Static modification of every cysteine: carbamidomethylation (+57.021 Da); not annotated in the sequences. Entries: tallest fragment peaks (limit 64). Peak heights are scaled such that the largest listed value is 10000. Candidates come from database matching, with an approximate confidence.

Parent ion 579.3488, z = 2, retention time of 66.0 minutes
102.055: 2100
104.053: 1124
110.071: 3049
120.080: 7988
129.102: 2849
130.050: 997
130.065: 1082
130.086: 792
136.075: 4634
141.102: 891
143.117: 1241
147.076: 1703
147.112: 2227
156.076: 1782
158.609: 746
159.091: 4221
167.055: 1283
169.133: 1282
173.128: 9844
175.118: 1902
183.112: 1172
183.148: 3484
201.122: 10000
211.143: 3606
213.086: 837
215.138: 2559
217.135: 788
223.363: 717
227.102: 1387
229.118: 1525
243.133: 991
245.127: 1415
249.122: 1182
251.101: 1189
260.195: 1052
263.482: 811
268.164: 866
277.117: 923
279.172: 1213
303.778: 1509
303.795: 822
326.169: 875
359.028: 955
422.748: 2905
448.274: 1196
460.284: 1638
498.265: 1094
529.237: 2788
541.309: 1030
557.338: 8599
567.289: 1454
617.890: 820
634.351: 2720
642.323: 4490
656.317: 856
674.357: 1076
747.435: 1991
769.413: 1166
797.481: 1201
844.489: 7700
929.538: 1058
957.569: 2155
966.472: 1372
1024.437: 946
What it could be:
1. SILPLWTSIK [confident]
PTMs: none
Monoisotopic mass: 1156.6856 Da
Mass error: -2.2 ppm
Matched intensity: 37%
Neutral mass: 1156.683 Da
Residues whose order the peaks leave open: S1-I2, T7-S8
Peaks accounted for:
102.055: 2100 "none"
104.053: 1124 "none"
110.071: 3049 "none"
120.080: 7988 "none"
129.102: 2849 "y1-H2O"
130.050: 997 "none"
130.065: 1082 "none"
130.086: 792 "y1-NH3"
136.075: 4634 "none"
141.102: 891 "none"
143.117: 1241 "none"
147.076: 1703 "none"
147.112: 2227 "y1"
156.076: 1782 "none"
158.609: 746 "none"
159.091: 4221 "Imm-W"
167.055: 1283 "none"
169.133: 1282 "none"
173.128: 9844 "a2"
175.118: 1902 "none"
183.112: 1172 "b2-H2O"
183.148: 3484 "none"
201.122: 10000 "b2"
211.143: 3606 "none"
213.086: 837 "none"
215.138: 2559 "none"
217.135: 788 "none"
223.363: 717 "none"
227.102: 1387 "none"
229.118: 1525 "none"
243.133: 991 "none"
245.127: 1415 "none"
249.122: 1182 "none"
251.101: 1189 "none"
260.195: 1052 "y2"
263.482: 811 "none"
268.164: 866 "none"
277.117: 923 "none"
279.172: 1213 "none"
303.778: 1509 "none"
303.795: 822 "none"
326.169: 875 "none"
359.028: 955 "none"
422.748: 2905 "y7++"
448.274: 1196 "y4"
460.284: 1638 "none"
498.265: 1094 "internal PLWT"
529.237: 2788 "none"
541.309: 1030 "none"
557.338: 8599 "none"
567.289: 1454 "none"
617.890: 820 "none"
634.351: 2720 "y5"
642.323: 4490 "none"
656.317: 856 "none"
674.357: 1076 "none"
747.435: 1991 "y6"
769.413: 1166 "none"
797.481: 1201 "none"
844.489: 7700 "y7"
929.538: 1058 "none"
957.569: 2155 "y8"
966.472: 1372 "none"
1024.437: 946 "none"

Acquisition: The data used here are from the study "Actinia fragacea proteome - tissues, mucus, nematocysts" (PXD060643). Taxonomy: Actinia fragacea. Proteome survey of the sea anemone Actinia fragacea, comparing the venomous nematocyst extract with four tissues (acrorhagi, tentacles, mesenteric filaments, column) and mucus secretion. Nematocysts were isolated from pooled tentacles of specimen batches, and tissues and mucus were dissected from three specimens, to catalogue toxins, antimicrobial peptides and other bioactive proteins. Proteins were digested with trypsin. These are HCD spectra acquired on Q Exactive HF.